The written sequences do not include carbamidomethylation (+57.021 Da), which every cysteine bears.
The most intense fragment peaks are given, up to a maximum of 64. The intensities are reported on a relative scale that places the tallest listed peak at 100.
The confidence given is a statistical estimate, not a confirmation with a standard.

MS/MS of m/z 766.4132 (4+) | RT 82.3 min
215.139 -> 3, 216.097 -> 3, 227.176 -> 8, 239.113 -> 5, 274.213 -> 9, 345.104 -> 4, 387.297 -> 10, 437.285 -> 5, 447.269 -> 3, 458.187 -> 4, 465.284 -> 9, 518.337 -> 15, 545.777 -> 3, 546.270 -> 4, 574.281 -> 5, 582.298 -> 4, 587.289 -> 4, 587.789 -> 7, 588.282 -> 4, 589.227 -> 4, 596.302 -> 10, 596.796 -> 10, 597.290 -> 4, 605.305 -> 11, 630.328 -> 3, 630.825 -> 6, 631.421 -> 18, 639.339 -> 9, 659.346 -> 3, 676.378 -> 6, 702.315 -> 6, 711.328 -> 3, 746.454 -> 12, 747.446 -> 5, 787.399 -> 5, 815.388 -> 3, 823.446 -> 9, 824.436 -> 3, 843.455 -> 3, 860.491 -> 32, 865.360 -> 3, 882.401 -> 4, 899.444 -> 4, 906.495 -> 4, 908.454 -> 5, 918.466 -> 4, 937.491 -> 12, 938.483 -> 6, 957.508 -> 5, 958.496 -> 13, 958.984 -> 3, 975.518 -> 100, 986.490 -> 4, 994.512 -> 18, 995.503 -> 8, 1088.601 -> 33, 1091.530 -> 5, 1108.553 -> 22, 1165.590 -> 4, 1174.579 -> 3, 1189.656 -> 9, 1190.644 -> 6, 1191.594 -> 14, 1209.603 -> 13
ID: SPGVQPQLVLGGAAQTASLGTATAVQTGTPQR, 60%
Fragment annotation:
215.139 -> 3 <unknown>, 216.097 -> 3 <unknown>, 227.176 -> 8 <unknown>, 239.113 -> 5 <unknown>, 274.213 -> 9 <unknown>, 345.104 -> 4 <unknown>, 387.297 -> 10 <unknown>, 437.285 -> 5 <unknown>, 447.269 -> 3 <unknown>, 458.187 -> 4 <unknown>, 465.284 -> 9 <unknown>, 518.337 -> 15 <unknown>, 545.777 -> 3 <unknown>, 546.270 -> 4 <unknown>, 574.281 -> 5 <unknown>, 582.298 -> 4 <unknown>, 587.289 -> 4 <unknown>, 587.789 -> 7 <unknown>, 588.282 -> 4 <unknown>, 589.227 -> 4 <unknown>, 596.302 -> 10 <unknown>, 596.796 -> 10 <unknown>, 597.290 -> 4 <unknown>, 605.305 -> 11 <unknown>, 630.328 -> 3 <unknown>, 630.825 -> 6 <unknown>, 631.421 -> 18 <unknown>, 639.339 -> 9 <unknown>, 659.346 -> 3 <y6>, 676.378 -> 6 <unknown>, 702.315 -> 6 <unknown>, 711.328 -> 3 <unknown>, 746.454 -> 12 <unknown>, 747.446 -> 5 <unknown>, 787.399 -> 5 <y7>, 815.388 -> 3 <unknown>, 823.446 -> 9 <unknown>, 824.436 -> 3 <unknown>, 843.455 -> 3 <unknown>, 860.491 -> 32 <unknown>, 865.360 -> 3 <unknown>, 882.401 -> 4 <unknown>, 899.444 -> 4 <unknown>, 906.495 -> 4 <b9>, 908.454 -> 5 <unknown>, 918.466 -> 4 <unknown>, 937.491 -> 12 <unknown>, 938.483 -> 6 <unknown>, 957.508 -> 5 <y9>, 958.496 -> 13 <unknown>, 958.984 -> 3 <unknown>, 975.518 -> 100 <unknown>, 986.490 -> 4 <unknown>, 994.512 -> 18 <unknown>, 995.503 -> 8 <unknown>, 1088.601 -> 33 <unknown>, 1091.530 -> 5 <unknown>, 1108.553 -> 22 <unknown>, 1165.590 -> 4 <unknown>, 1174.579 -> 3 <unknown>, 1189.656 -> 9 <unknown>, 1190.644 -> 6 <unknown>, 1191.594 -> 14 <unknown>, 1209.603 -> 13 <unknown>

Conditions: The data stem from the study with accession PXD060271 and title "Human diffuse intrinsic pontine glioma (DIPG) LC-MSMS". The biological source of the sample is Homo sapiens. The sample: material: cells; extract: anti-Flag immunoprecipitation. Digestion was done with trypsin. Spectra were recorded on Q Exactive HF using HCD fragmentation.